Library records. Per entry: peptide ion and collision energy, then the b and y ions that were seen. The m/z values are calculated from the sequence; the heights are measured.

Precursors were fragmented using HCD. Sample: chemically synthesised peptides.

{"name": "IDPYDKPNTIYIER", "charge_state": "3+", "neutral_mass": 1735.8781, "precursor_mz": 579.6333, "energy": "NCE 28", "peaks": [[175.119, 3, "y1"], [229.118, 26, "b2"], [290.658, 2, "y4++"], [417.246, 5, "y3"], [503.272, 3, "y8++"], [567.319, 6, "y9++"], [580.309, 71, "y4"], [624.833, 14, "y10++"], [693.393, 3, "y5"], [706.364, 26, "y11++"], [754.891, 100, "y12++"], [794.441, 3, "y6"], [812.404, 15, "y13++"], [908.484, 3, "y7"], [1005.536, 23, "y8"], [1248.658, 2, "y10"]]}

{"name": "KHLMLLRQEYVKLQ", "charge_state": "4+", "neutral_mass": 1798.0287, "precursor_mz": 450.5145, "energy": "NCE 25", "peaks": [[147.076, 12, "y1"], [190.126, 2, "b3++"], [244.166, 6, "y4++"], [255.646, 10, "b4++"], [260.160, 13, "y2"], [266.161, 10, "b2"], [298.190, 15, "b7+++"], [312.189, 13, "b5++"], [325.697, 4, "y5++"], [340.876, 1, "b8+++"], [368.731, 2, "b6++"], [379.245, 23, "b3"], [383.890, 13, "b9+++"], [388.255, 43, "y3"], [392.896, 4, "y9+++"], [430.591, 9, "y10+++"], [438.245, 5, "b10+++"], [474.271, 3, "y11+++"], [487.324, 67, "y4"], [510.286, 12, "b4"], [510.810, 3, "b8++"], [511.966, 3, "y12+++"], [532.298, 31, "y8++"], [551.660, 5, "b13+++"], [557.652, 7, "y13+++"], [575.332, 46, "b9++"], [588.840, 100, "y9++"], [623.370, 4, "b5"], [645.382, 84, "y10++"], [650.387, 12, "y5"], [656.863, 17, "b10++"], [706.398, 6, "b11++"], [710.903, 10, "y11++"]]}

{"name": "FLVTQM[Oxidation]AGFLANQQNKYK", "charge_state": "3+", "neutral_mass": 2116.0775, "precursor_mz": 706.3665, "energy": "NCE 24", "peaks": [[147.113, 1, "y1"], [261.160, 66, "b2"], [310.176, 2, "y2"], [360.228, 12, "b3"], [461.276, 4, "b4"], [497.259, 1, "y8++"], [552.314, 1, "y4"], [553.801, 2, "y9++"], [589.334, 1, "b5"], [655.846, 4, "y11++"], [691.365, 11, "y12++"], [764.882, 19, "y13++"], [828.912, 22, "y14++"], [864.428, 1, "b8"], [879.436, 95, "y15++"], [922.474, 3, "y7"], [928.970, 100, "y16++"], [985.512, 5, "y17++"], [985.993, 6, "b17++"], [993.511, 4, "y8"], [1106.595, 2, "y9"], [1310.685, 1, "y11"]]}

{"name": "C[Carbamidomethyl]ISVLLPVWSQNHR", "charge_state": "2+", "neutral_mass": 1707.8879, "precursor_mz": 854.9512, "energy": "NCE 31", "peaks": [[175.119, 8, "y1"], [274.122, 17, "b2"], [361.154, 12, "b3"], [460.222, 8, "b4"], [512.260, 6, "y8++"], [568.802, 2, "y9++"], [573.307, 8, "b5"], [641.311, 5, "y5"], [827.391, 7, "y6"], [926.459, 4, "y7"], [1023.512, 100, "y8"], [1136.596, 20, "y9"], [1249.680, 18, "y10"], [1348.748, 4, "y11"], [1435.781, 11, "y12"]]}